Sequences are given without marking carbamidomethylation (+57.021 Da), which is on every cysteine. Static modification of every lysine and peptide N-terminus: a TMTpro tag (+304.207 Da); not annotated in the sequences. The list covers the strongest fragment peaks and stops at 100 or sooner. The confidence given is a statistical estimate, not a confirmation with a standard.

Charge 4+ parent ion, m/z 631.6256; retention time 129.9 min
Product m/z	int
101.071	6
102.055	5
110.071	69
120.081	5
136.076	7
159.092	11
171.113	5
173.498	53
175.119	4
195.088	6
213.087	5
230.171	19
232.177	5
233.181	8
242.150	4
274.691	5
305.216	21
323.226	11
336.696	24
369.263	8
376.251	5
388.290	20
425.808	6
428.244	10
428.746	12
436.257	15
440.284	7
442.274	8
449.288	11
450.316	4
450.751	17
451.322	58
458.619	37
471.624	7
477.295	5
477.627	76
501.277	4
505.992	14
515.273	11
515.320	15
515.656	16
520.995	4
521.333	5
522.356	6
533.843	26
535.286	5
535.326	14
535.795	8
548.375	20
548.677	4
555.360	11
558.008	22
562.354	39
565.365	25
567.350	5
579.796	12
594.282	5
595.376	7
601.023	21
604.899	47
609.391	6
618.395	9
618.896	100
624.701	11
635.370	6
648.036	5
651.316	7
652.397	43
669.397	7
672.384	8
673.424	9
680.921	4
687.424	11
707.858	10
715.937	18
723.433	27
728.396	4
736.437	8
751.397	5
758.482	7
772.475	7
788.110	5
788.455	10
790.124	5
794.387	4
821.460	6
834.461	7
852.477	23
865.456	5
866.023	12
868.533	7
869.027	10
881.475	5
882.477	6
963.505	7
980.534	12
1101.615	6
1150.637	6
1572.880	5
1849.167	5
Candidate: KITDGLHGLQEASNK
Certainty: almost certain
PTMs: only the fixed ones
Elemental formula: C92[13C]21H190N24[15N]6O33
Monoisotopic mass: 2522.4638 Da
Precursor mass error: +3.7 ppm
Explained intensity: 54%
Bond coverage: 13 of 14
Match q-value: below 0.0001
Ion assignments:
101.071 → imm. Q
102.055 → imm. E
110.071 → imm. H
171.113 → int GL
195.088 → int HG
242.150 → int LQ
305.216 → intact tag
369.263 → b1(2+)
425.808 → b2(2+)
451.322 → y1
458.619 → b7(3+)
477.627 → b8(3+)
515.320 → b9(3+)
515.656 → b9(3+) 13C
533.843 → b4(2+)
558.008 → b10(3+)
562.354 → b5(2+)
565.365 → y2
601.023 → b11(3+)
618.896 → b6(2+)
624.701 → b12(3+)
635.370 → y3-NH3
652.397 → y3
687.424 → b7(2+)
715.937 → b8(2+)
723.433 → y4
772.475 → b9(2+)
834.461 → y5-H2O
852.477 → y5
963.505 → y6-NH3
980.534 → y6
1150.637 → y8

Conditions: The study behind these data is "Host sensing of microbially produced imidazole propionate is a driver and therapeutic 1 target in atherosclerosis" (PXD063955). Sampled organism(s): Mus musculus. The digest was prepared with trypsin. Fragmentation: HCD; instrument: Orbitrap Fusion.